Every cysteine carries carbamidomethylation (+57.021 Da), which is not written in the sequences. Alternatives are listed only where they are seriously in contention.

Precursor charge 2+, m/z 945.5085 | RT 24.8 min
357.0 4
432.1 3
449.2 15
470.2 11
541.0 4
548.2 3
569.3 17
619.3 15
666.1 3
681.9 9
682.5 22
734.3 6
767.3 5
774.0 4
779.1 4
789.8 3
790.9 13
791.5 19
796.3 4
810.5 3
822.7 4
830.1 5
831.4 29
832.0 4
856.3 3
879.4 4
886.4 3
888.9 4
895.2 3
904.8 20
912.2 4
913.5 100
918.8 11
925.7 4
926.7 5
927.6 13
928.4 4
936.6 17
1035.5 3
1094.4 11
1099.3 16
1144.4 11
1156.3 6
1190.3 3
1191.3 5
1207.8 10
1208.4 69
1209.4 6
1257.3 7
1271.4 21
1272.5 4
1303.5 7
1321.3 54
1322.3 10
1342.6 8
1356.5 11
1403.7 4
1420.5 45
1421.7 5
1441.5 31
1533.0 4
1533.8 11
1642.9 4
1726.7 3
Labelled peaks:
357.0,b3
432.1,y4-17
449.2,y4
470.2,b4
548.2,y5
569.3,b5
619.3,y6
682.5,b6
734.3,y7
767.3,y15(2+)
791.5,y8
796.3,b7
831.4,y16(2+)
888.9,y17(2+)
936.6,precursor-18(2+)
1094.4,y11
1099.3,b10
1191.3,y12-17
1208.4,y12
1209.4,y12 iso1
1271.4,b12
1272.5,b12 iso1
1303.5,y13-18
1321.3,y13
1322.3,y13 iso1
1342.6,b13
1403.7,y14-17
1420.5,y14
1421.7,y14 iso1
1441.5,b14
1533.8,y15
1642.9,b16
1726.7,b17-17
Proposed sequence: IDKIVINM[Oxidation]GVGDAVSNTK
Match confidence: 0.99
Mods: oxidation on M8
Chemical formula: C80H140N22O28S
Calculated monoisotopic mass: 1888.9928 Da
Precursor mass error: +5.1 ppm
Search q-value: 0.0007
From protein: Large ribosomal subunit protein uL5 (rplE, A0A2T5IP92)
Neutral mass: 1889.002 Da
Residues whose order the peaks leave open: M8-V10, S15-N16, T17-K18

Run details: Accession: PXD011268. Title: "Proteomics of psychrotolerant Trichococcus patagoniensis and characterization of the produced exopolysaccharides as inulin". The sample is from Trichococcus patagoniensis. Recorded for this sample: strain: DSM 18806T; material: cells; treatment: growth at 30 °C; extract: French press lysate, in-gel tryptic digest; fraction: gel slice d. The protein sample was treated with trypsin for digestion. Acquisition details: instrument LTQ Orbitrap, fragmentation CID. Fragment tolerance: 0.5 m/z.